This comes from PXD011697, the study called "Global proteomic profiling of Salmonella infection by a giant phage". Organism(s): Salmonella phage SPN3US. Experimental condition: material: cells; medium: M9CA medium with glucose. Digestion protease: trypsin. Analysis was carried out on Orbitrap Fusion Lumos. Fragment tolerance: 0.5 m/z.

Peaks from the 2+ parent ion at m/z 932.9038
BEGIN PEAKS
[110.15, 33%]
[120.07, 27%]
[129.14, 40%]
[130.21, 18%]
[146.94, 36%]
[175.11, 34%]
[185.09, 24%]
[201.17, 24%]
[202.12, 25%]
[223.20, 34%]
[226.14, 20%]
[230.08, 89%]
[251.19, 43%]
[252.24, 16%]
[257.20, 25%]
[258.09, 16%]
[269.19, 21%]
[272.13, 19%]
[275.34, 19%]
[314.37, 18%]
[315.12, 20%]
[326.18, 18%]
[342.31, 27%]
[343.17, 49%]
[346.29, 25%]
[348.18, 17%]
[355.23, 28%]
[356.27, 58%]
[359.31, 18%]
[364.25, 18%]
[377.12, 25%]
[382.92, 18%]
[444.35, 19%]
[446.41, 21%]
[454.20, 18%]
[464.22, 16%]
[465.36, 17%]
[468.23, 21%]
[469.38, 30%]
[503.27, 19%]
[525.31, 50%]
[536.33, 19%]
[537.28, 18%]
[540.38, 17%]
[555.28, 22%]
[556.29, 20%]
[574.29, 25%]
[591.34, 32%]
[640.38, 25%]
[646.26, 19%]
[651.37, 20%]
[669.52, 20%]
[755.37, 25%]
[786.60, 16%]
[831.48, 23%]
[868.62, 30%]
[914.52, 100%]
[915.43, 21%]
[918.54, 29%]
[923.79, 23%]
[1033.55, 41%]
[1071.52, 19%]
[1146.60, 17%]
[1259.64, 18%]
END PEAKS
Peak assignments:
mz,ion
230.08,b2
525.31,y4
343.17,b3
1033.55,y8
129.14,y1-H2O
146.94,y1
110.15,immonium H
918.54,y7
257.20,y2-H2O
755.37,y6
202.12,a2
640.38,y5
923.79,p-H2O²⁺
555.28,b5-NH3
315.12,a3
326.18,b3-NH3
1146.60,y9
Hits:
#1 NDINDM[Oxidation]IDYDDHLQK 99%
Monoisotopic mass: 1863.7945 Da
Mass error: -0.8 ppm
Explained intensity: 33%